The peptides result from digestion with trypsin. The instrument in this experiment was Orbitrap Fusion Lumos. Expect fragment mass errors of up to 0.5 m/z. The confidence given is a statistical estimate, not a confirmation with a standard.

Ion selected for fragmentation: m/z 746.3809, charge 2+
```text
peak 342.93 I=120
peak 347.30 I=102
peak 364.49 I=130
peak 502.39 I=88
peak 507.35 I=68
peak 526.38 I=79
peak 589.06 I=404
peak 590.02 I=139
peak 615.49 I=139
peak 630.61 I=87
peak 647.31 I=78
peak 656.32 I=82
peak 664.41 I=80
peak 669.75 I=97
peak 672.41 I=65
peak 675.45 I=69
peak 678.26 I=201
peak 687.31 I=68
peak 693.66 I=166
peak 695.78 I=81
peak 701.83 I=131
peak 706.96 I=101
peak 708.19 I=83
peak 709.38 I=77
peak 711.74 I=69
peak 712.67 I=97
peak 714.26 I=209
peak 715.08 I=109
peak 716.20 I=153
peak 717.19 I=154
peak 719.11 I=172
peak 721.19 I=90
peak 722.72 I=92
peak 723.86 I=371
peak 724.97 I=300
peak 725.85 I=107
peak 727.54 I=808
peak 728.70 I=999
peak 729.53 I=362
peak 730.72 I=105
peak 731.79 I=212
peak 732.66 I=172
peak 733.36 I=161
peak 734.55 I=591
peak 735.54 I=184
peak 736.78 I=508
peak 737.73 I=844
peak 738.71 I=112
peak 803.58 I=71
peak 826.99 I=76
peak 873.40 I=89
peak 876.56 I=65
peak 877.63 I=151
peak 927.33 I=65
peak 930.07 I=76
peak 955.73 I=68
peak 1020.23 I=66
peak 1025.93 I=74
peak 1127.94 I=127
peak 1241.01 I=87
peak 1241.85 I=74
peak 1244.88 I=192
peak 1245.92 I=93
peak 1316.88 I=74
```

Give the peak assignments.
347.30: b3-H2O, 502.39: b4, 507.35: y5, 615.49: b5, 678.26: y12^2, 727.54: b6-NH3, 737.73: precursor-H2O^2, 877.63: y8, 1127.94: y10, 1241.01: y11, 1241.85: y11 isotope, 1244.88: b11, 1245.92: b11 isotope

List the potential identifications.
HNLHIEQLGSDTK (99%)

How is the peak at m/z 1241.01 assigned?
m/z 1241.01 is labelled y11, which refers to the last 11 residues (LHIEQLGSDTK), charge 1+.

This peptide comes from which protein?
Uncharacterized protein (SELMODRAFT_64073, D8R0R6), residues 305 to 317 (shared; other genes: 1).

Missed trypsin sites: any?
It has none.